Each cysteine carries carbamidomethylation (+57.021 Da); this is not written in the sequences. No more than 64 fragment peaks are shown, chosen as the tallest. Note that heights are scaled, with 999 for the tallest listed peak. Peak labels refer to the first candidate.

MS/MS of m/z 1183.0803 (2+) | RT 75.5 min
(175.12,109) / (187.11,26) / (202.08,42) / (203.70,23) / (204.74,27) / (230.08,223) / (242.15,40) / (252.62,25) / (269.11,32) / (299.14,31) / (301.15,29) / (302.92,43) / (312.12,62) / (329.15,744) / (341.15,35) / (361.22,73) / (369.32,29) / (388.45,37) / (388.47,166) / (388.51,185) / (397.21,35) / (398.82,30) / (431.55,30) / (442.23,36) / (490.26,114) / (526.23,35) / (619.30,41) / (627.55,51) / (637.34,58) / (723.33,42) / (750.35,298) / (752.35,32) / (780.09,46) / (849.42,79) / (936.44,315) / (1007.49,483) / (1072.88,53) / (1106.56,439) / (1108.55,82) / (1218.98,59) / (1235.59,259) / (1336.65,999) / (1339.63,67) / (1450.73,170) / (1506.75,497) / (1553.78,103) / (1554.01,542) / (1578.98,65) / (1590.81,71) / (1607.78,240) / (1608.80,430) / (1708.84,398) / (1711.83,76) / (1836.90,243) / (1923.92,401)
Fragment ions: 175.12 y_1 | 361.22 y_3 | 490.26 y_4 | 619.30 y_5 | 750.35 y_6 | 849.42 y_7 | 936.44 y_8 | 1007.49 y_9 | 1106.56 y_10 | 1235.59 y_11 | 1336.65 y_12 | 1506.75 y_14 | 1607.78 y_15 | 1708.84 y_16 | 1836.90 y_17 | 1923.92 y_18 | 230.08 b_2 | 329.15 b_3 | 442.23 b_4 | 312.12 b_3-NH3 | 202.08 a_2 | 301.15 a_3 | 187.11 int(SV)
Best match: NDVLSQTTGITEVASVMEQ[+0.9840]SVR 99%
Modifications: deamidation on Q19 | Elemental formula: C97H165N27O39S | Mass error: -0.8 ppm | Cleavages seen: 18 of 21 | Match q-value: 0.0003 | Observed mass: 2364.146 Da

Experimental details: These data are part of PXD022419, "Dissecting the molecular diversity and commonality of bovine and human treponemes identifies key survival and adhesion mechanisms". Conditions of this sample: organism: Treponema phagedenis; material: cell pellet. The sample was digested using trypsin. The instrument was Q Exactive.